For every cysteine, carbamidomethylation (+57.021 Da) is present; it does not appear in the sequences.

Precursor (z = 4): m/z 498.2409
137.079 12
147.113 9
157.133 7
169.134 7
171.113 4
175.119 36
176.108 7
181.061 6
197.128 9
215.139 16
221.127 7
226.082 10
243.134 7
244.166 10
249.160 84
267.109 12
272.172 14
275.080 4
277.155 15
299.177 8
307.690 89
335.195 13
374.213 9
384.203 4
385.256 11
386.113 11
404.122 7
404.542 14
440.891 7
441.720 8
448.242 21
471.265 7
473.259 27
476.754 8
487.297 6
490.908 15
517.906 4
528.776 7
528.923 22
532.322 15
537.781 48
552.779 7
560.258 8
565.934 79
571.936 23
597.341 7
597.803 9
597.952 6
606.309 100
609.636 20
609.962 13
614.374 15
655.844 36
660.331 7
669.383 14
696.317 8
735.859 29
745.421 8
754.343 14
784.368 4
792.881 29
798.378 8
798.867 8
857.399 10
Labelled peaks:
175.12  y1 +R
614.37  y5
307.69  y5^2
473.26  y8^2 +TTE
537.78  y9^2 +E
606.31  y10^2 +H
404.54  y10^3
655.84  y11^2 +V
735.86  y12^2 +C
490.91  y12^3
792.88  y13^2 +N
528.92  y13^3
857.40  y14^2 +E
571.94  y14^3
609.64  y15^3 +L
277.16  b2 +YL
597.34  y5-17
299.18  y5-17^2
528.78  y9-18^2
784.37  y13-17^2
249.16  a2
215.14  int. LE-28
243.13  int. LE
267.11  int. HE
275.08  int. NC
386.11  int. ENC-18
404.12  int. ENC
Peptide candidates:
- YLENCVHETTEPSVRR 0.99
Chemical formula: C83H132N26O29S
Error: -1.5 ppm
Share of listed intensity explained: 63%
Bonds covered: 10 of 15
Protein match: Uncharacterized protein (NEMVEDRAFT_v1g243071, A7S5U8)
Taxon: Nematostella vectensis

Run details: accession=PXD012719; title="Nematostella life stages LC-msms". The sample derives from Nematostella vectensis. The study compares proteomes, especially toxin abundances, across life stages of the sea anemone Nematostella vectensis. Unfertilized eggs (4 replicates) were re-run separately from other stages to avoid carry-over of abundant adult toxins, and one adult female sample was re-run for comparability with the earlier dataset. The protease here was trypsin. Spectra were recorded on Q Exactive using HCD fragmentation.